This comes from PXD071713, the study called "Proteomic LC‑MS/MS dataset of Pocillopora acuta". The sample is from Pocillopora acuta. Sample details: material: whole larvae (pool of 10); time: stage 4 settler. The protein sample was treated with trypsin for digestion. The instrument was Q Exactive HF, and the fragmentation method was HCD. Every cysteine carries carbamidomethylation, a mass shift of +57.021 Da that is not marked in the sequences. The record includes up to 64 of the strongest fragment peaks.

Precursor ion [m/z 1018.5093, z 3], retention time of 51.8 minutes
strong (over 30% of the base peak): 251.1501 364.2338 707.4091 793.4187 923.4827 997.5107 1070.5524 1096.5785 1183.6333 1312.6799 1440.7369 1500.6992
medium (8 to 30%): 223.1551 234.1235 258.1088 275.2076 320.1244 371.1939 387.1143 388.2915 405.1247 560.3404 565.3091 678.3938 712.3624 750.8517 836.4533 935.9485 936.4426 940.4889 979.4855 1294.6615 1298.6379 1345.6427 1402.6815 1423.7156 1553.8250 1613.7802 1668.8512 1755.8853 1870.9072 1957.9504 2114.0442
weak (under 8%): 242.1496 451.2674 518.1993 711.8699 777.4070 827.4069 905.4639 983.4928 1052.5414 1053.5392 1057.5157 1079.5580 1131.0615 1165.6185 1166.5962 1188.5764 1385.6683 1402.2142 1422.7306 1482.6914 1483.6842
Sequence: LHISNLDFGVSDSDIQELFSEFGDLKK (confident, 99%)
Mods: none
Chemical formula: C137H209N33O46
Calculated monoisotopic mass: 3052.5029 Da
Error: +1.0 ppm
Backbone bonds with an ion: 22 of 26
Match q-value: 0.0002
Order taken from the database: L1-H2, S11-D12, G23-D24
Ion assignments: 275.2076 y_2 | 388.2915 y_3 | 560.3404 y_5 | 707.4091 y_6 | 836.4533 y_7 | 923.4827 y_8 | 1070.5524 y_9 | 1312.6799 y_11 | 1440.7369 y_12 | 1553.8250 y_13 | 777.4070 y_13^2 | 1668.8512 y_14 | 1755.8853 y_15 | 1957.9504 y_17 | 2114.0442 y_19 | 1057.5157 y_19^2 | 1131.0615 y_20^2 | 1188.5764 y_21^2 | 1345.6427 y_24^2 | 251.1501 b_2 | 364.2338 b_3 | 451.2674 b_4 | 565.3091 b_5 | 678.3938 b_6 | 793.4187 b_7 | 940.4889 b_8 | 997.5107 b_9 | 1096.5785 b_10 | 1298.6379 b_12 | 1385.6683 b_13 | 1500.6992 b_14 | 750.8517 b_14^2 | 1613.7802 b_15 | 935.9485 b_17^2 | 1052.5414 y_9-H2O | 1294.6615 y_11-H2O | 1422.7306 y_12-H2O | 1423.7156 y_12-NH3 | 711.8699 y_12-H2O^2 | 712.3624 y_12-NH3^2 | 1079.5580 b_10-NH3 | 1482.6914 b_14-H2O | 1483.6842 b_14-NH3 | 223.1551 a_2 | 242.1496 int IQ | 258.1088 int QE | 320.1244 int DFG | 371.1939 int IQE | 405.1247 int SDSD | 936.4426 b_17^2 13C | 1053.5392 y_9-H2O 13C